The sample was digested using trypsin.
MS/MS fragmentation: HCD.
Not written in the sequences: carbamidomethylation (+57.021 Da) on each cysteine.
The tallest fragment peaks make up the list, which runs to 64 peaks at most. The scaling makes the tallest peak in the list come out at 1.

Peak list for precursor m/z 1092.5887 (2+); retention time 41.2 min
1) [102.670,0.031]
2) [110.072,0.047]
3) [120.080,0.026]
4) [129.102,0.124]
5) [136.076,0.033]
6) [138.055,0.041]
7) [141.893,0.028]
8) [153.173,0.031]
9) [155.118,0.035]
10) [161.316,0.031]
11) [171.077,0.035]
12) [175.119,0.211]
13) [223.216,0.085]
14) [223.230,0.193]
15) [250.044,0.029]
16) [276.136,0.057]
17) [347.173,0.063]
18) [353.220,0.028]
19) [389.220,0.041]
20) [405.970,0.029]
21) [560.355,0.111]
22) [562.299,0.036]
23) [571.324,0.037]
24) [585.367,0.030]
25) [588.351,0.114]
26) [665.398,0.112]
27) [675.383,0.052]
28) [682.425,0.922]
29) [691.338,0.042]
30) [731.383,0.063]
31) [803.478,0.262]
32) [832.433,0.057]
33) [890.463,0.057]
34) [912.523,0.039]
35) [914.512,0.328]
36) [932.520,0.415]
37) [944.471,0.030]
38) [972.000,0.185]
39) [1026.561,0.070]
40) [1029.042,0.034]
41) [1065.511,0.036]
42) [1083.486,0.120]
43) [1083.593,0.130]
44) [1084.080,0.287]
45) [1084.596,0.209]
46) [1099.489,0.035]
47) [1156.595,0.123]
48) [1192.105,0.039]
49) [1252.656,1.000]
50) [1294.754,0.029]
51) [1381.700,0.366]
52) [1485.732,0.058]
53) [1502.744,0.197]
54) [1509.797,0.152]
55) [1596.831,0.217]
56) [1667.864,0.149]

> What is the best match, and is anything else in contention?
* KIFQASKEPENTEPPTVIR	0.99

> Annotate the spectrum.
175.119  y1
585.367  y5
682.425  y6
912.523  y8
1026.561  y9
1252.656  y11
1381.700  y12
1509.797  y13
1596.831  y14
1667.864  y15
972.000  y17(2+)
588.351  b5
675.383  b6
803.478  b7
932.520  b8
1502.744  b13
665.398  y6-17
571.324  b5-17
914.512  b8-18
1485.732  b13-17
890.463  b16-18(2+)
560.355  a5
1083.593  prec-18(2+)
1084.080  prec-17(2+)
276.136  FQ internal
347.173  FQA internal
389.220  IFQ internal
120.080  imm F

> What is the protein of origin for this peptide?
Low-density lipoprotein receptor-related protein 2 (LRP2, P98164), residues 2299 to 2317.

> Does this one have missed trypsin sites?
It contains 2, located after K1 and K7.

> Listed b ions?
b5, b6, b7, b8 and b13.